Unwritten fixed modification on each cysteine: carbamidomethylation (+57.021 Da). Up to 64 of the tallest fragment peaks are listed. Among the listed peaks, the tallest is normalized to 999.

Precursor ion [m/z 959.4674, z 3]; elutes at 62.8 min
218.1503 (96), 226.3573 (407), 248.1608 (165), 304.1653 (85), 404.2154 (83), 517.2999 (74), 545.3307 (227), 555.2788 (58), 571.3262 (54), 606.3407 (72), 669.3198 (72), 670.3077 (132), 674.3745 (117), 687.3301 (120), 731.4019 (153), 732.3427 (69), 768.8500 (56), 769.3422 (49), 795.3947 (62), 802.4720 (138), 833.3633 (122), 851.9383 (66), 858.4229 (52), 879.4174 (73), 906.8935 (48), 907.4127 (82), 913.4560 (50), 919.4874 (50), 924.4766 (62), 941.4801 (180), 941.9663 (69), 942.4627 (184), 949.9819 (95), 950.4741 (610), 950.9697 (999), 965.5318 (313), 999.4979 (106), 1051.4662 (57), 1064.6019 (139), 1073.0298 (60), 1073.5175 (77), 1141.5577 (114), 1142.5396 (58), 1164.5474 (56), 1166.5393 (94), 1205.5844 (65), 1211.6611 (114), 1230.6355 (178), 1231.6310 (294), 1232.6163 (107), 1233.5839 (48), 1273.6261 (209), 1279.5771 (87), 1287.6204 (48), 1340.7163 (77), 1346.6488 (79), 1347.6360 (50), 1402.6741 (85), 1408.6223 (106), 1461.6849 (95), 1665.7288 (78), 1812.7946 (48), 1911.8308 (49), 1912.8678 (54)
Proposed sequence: VGFYGAHFGDLDEQEFVYKEPSITK
Chance of being right: 99%
Modifications: none
Monoisotopic mass: 2875.3705 Da
Bonds covered: 17 of 24
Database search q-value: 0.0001
Protein match: Dedicator of cytokinesis protein 6 (DOCK6, Q96HP0)
Protein positions: 1754-1778
Protein's organism: Homo sapiens
Observed mass: 2875.380 Da
What each peak is: {"y2": 248.1608, "b3": 304.1653, "y5": 545.3307, "y10^2+": 606.3407, "y6": 674.3745, "b7": 732.3427, "b14^2+": 768.8500, "y7": 802.4720, "b15^2+": 833.3633, "b8": 879.4174, "b16^2+": 906.8935, "y15^2+": 913.4560, "y8": 965.5318, "y17^2+": 999.4979, "b10": 1051.4662, "y9": 1064.6019, "y18^2+": 1073.0298, "y19^2+": 1141.5577, "b11": 1164.5474, "b20^2+": 1166.5393, "y21^2+": 1205.5844, "y10": 1211.6611, "b12": 1279.5771, "y11": 1340.7163, "b13": 1408.6223, "b15": 1665.7288, "b16": 1812.7946, "b17": 1911.8308}

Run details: Species sampled: Homo sapiens. Sample conditions: strain: MCF7; material: cells; extract: pan-14-3-3 immunoprecipitation. enzyme=trypsin. Instrument: Orbitrap Exploris 480, HCD.